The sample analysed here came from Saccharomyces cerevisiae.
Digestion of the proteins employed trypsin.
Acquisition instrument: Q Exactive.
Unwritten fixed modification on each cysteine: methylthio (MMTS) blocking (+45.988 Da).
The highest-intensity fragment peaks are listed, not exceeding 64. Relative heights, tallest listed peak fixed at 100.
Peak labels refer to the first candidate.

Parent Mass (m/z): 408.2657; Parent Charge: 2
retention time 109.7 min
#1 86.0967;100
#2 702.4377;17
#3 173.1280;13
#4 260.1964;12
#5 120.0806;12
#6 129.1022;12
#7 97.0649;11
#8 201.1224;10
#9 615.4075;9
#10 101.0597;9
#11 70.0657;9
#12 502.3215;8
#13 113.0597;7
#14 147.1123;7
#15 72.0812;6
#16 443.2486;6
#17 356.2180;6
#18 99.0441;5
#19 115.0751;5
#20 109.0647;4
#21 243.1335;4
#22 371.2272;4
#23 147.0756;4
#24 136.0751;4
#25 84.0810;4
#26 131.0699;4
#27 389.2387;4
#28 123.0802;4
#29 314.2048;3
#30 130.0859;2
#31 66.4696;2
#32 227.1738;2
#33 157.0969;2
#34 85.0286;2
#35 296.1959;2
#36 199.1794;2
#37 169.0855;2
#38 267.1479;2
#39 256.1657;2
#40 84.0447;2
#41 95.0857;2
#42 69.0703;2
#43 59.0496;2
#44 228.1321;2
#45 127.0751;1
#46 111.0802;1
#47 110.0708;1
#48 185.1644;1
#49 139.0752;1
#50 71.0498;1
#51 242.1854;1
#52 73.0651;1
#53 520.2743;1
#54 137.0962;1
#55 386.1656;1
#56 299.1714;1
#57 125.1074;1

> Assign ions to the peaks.
84.0447 E-H2O immonium, 84.0810 K-NH3 immonium, 86.0967 L/I immonium, 129.1022 y1-H2O, 130.0859 y1-NH3, 147.1123 y1, 173.1280 a2, 199.1794 internal LL-CO, 201.1224 b2, 227.1738 internal LL, 242.1854 y2-H2O, 243.1335 internal LE, 260.1964 y2, 296.1959 b3-H2O, 314.2048 b3, 356.2180 internal LLE, 371.2272 y3-H2O, 389.2387 y3, 443.2486 internal SLLE, 502.3215 y4, 615.4075 y5, 702.4377 y6

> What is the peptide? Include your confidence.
{"LSLLEIK": "99%"}

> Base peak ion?
Ion: L/I immonium. m/z: 86.0967. Corresponds to the immonium ion of leucine or isoleucine.

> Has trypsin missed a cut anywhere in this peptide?
It has none.

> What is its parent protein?
Uncharacterized protein YGR117C (YGR117C, P53270), residues 236 to 242.